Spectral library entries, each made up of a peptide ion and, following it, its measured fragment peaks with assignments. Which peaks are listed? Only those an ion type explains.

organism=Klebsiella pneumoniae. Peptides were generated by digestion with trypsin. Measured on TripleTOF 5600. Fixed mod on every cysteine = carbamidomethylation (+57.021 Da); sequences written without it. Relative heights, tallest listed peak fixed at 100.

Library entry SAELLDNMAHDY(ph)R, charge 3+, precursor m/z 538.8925
(131.08, 89) a2
(136.08, 15) immonium Y
(159.08, 62) b2
(175.12, 33) y1
(288.12, 29) b3
(335.62, 13) y4²⁺
(343.16, 6) internal-LDN
(418.15, 100) y2
(474.20, 6) internal-LDNM
(493.68, 14) y7²⁺
(494.18, 14) y7²⁺+i
(533.17, 30) y3
(551.19, 13) y8²⁺
(551.69, 16) y8²⁺+i
(607.74, 13) y9²⁺
(670.23, 46) y4
(741.27, 49) y5
(872.32, 12) y6
(986.35, 12) y7
(1101.39, 10) y8
Chance of being right: 0.99

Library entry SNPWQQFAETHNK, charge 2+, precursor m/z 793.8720
(110.07, 24) immonium H
(120.08, 5) immonium F
(129.10, 17) y1-H2O
(147.11, 5) y1
(159.09, 17) immonium W
(174.09, 4) a2
(185.06, 5) b2-NH3
(202.08, 55) b2
(239.11, 16) internal-TH
(252.11, 5) internal-HN
(256.14, 89) internal-PW-CO
(261.16, 34) y2
(282.11, 6) b3-NH3
(284.14, 100) internal-PW
(299.14, 5) b3
(315.14, 8) internal-WQ
(398.22, 38) y3
(412.20, 58) internal-PWQ
(457.22, 15) a4
(468.19, 6) b4-NH3
(485.22, 5) b4
(499.26, 40) y4
(540.26, 13) internal-PWQQ
(628.31, 18) y5
(699.34, 27) y6
(829.38, 8) y7-NH3
(846.42, 37) y7
(956.45, 14) y8-H2O
(957.45, 28) y8-NH3
(974.47, 28) y8
(1084.52, 8) y9-H2O
(1085.49, 38) y9-NH3
(1102.54, 21) y9
Chance of being right: 0.99